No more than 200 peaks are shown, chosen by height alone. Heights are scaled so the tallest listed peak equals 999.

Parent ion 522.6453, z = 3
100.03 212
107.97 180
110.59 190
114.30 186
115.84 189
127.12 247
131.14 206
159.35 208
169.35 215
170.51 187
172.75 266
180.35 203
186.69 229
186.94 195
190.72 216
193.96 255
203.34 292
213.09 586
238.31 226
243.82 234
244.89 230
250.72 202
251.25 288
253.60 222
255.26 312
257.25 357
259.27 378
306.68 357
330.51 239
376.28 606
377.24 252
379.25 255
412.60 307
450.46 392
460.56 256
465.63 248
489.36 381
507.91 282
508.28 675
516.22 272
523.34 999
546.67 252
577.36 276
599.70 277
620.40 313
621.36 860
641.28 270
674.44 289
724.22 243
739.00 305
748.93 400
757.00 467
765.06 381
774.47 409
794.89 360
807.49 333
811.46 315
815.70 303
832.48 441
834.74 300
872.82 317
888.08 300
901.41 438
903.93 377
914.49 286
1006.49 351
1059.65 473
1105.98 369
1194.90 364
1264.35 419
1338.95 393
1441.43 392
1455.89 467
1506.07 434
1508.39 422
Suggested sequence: [TMT6plex]-FMILPDMLK[TMT6plex] 99%
Modifications: a TMT 6/10/11-plex tag on the N-terminus and a TMT 6/10/11-plex tag on K9 | Formula: C68[13C]8H126N12[15N]2O16S2 | Calculated mass: 1564.9127 Da | Error: +0.9 ppm | Bonds covered: 7 of 8 | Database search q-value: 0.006 | Order not fixed by the main ion series: P5-D6
Assigned peaks: reporter at 127.12, reporter at 131.14, y1 at 376.28, b1 at 377.24, y2 at 489.36, b2 at 508.28, y3 at 620.40, b3 at 621.36, y5 at 832.48

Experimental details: Material from Mytilus galloprovincialis was analysed. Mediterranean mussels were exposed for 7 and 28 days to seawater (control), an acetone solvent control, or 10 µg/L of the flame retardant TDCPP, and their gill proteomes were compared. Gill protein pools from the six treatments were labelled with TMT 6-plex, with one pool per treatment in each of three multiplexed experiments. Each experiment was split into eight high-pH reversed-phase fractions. Recorded for this sample: run type: fraction series; material: gills; mixed conditions: control, solvent control (acetone) and TDCPP 10 µg/L at 7 and 28 days; extract: high pH reversed-phase peptide fraction; fraction: fraction 8. Protease used: trypsin. Run on LTQ Orbitrap Elite.